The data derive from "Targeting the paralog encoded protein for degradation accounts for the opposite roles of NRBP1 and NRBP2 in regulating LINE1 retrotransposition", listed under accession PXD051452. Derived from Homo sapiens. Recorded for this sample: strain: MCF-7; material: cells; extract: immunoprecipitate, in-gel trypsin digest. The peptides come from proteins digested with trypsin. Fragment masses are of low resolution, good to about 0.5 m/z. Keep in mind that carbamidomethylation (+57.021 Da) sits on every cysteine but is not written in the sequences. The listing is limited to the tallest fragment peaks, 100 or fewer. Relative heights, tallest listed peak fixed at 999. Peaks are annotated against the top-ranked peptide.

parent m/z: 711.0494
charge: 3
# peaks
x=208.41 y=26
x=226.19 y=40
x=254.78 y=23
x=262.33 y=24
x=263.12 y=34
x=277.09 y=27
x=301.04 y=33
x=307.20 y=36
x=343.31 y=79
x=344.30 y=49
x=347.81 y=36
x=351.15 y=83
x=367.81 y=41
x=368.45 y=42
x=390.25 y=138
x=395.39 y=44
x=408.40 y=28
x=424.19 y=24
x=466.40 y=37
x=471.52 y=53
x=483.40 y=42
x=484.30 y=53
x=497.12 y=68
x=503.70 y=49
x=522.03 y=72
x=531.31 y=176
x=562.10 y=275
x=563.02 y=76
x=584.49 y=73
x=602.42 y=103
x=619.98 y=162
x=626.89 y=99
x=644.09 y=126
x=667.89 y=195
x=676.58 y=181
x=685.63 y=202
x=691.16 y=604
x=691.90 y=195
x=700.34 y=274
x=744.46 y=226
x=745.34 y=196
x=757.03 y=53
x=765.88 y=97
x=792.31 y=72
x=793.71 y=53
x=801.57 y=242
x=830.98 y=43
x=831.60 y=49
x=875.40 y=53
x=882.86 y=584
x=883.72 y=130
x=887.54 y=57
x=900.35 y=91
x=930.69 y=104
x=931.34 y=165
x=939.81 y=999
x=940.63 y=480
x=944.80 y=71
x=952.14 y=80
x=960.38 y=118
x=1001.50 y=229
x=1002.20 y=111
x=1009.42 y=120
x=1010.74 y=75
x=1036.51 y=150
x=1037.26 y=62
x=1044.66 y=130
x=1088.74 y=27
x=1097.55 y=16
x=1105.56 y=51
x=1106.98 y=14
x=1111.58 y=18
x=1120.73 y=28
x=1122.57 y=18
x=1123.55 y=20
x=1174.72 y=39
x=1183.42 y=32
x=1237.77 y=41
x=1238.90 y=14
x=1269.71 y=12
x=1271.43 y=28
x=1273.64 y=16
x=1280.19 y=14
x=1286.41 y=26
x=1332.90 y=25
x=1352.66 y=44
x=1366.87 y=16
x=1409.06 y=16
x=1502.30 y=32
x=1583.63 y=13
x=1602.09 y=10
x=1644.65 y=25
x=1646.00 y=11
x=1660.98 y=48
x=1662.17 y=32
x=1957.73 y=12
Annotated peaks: y3+ +PVK 343.31; y5+ +LK 584.49; y9+ 1122.57; y9++ 562.10; y10+ +D 1237.77; y12++ +HL 744.46; y14++ +YL 882.86; y15++ +N 939.81; y15+++ 626.89; b4+ 531.31; b8+ 1009.42; b10+ +YN 1286.41; b13++ +FNL 830.98; y9-NH3+ 1105.56; y15-H2O++ 930.69; b3-NH3+ 351.15; a2+ 226.19; b10++ or b5+ 644.09; y10+ M+1 1238.90
Best match: [+26.0157]-NLNYLHLDYNFNLKPVK, probability 85%
Mods: an acetaldehyde adduct on the N-terminus; Error: +0.1 ppm; Share of listed intensity explained: 34%; Measured neutral mass: 2130.126 Da